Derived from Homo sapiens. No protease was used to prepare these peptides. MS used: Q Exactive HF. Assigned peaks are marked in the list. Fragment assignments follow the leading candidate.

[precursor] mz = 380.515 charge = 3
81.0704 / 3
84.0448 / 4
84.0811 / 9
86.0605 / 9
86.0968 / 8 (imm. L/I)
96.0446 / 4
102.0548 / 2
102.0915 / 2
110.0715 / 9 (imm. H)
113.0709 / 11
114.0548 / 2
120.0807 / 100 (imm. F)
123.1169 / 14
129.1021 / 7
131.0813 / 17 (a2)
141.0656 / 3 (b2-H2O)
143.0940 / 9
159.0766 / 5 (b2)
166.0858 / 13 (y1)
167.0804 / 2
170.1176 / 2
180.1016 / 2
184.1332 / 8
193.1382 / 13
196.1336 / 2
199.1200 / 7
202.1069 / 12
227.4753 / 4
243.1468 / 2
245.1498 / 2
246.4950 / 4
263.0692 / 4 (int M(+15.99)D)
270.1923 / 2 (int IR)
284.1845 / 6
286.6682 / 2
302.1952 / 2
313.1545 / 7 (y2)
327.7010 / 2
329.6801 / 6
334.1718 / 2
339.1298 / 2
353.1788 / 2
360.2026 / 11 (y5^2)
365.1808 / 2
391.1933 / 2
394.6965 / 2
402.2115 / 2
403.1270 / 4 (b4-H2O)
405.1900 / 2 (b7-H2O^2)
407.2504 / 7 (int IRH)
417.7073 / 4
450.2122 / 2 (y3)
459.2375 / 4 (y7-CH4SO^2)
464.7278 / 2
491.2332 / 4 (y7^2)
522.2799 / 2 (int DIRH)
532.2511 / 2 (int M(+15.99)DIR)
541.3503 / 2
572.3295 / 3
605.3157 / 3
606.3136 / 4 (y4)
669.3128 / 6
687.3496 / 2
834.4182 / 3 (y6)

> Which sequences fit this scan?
{"GTM(+15.99)DIRHFF": 0.99}

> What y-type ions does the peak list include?
y1, y2, y3, y4, y5, y6 and y7.

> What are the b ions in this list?
b2.

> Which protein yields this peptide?
RNA-binding protein 12 (RBM12, Q9NTZ6), residues 15 to 23.